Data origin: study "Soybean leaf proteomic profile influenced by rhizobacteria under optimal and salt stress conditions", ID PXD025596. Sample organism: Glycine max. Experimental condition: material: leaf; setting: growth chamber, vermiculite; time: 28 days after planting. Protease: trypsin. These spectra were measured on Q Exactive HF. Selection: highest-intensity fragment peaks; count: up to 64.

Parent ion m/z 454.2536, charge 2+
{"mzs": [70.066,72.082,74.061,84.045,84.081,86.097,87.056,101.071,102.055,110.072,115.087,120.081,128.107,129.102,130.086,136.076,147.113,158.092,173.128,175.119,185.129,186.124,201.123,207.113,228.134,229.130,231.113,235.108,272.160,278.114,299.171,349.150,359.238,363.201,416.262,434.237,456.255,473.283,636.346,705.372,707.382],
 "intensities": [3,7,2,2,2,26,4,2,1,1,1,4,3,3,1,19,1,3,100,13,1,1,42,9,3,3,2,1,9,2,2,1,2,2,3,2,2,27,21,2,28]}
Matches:
#1 SLAYGGLAR - very high, 99%
Mods: none; Chemical formula: C40H66N12O12; Calculated mass: 906.4923 Da; Precursor error: +0.4 ppm; Bonds covered: 6 of 8
Identified fragments:
  86.097 immonium L/I
  136.076 immonium Y
  158.092 y1-NH3
  173.128 a2
  175.119 y1
  185.129 internal-LA
  201.123 b2
  207.113 internal-AY-CO
  228.134 internal-GGL
  229.130 y2-NH3
  235.108 internal-AY
  272.160 b3
  278.114 internal-YGG
  299.171 internal-GGLA
  349.150 internal-AYGG
  359.238 y3
  416.262 y4
  456.255 y5-NH3
  473.283 y5
  636.346 y6
  707.382 y7